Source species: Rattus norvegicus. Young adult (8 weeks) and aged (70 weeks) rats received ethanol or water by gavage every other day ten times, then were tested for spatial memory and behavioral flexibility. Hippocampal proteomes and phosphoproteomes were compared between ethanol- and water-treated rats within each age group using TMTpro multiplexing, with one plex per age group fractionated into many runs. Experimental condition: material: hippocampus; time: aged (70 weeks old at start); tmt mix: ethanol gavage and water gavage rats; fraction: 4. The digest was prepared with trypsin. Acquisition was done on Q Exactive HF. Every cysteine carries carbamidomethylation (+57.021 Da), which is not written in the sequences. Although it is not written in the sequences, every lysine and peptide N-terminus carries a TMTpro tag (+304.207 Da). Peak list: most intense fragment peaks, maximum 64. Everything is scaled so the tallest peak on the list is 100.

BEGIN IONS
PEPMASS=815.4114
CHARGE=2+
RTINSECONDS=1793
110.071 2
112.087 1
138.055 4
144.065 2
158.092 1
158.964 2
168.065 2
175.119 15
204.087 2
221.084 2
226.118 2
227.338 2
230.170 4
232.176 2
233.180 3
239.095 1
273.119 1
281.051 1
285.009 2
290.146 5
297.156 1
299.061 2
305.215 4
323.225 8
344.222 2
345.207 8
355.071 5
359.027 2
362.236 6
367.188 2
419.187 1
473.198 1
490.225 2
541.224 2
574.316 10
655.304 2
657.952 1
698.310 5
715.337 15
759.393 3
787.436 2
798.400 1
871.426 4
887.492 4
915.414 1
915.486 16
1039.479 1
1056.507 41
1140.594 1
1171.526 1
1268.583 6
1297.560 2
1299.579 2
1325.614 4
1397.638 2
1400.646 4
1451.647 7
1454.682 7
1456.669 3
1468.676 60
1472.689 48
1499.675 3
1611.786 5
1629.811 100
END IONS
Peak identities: 112.087 (imm. R-NH3) | 158.092 (y1-NH3) | 175.119 (y1) | 273.119 (y2-NH3) | 290.146 (y2) | 297.156 (internal-PQA) | 305.215 (tag ion) | 362.236 (b1) | 419.187 (y3) | 473.198 (y4-NH3) | 490.225 (y4) | 541.224 (internal-PQAED) | 574.316 (b3) | 698.310 (y6-NH3) | 715.337 (y6) | 759.393 (b5) | 798.400 (b6-H2O) | 871.426 (y8) | 887.492 (a7) | 915.486 (b7) | 1039.479 (y10-NH3) | 1056.507 (y10) | 1140.594 (b9) | 1171.526 (y11) | 1268.583 (y12) | 1629.811 (prec)
Sequence: GPDGQGVPQAEDR [0.99]
Chemical formula: C61[13C]7H109N19[15N]2O25; Calculated mass: 1628.8079 Da; Matched intensity: 54%; Bond coverage: 9 of 12; From protein: Ankyrin 3 (Ank3, A0ABK0M8U1); Residues: 2606-2618; Protein's organism: Rattus norvegicus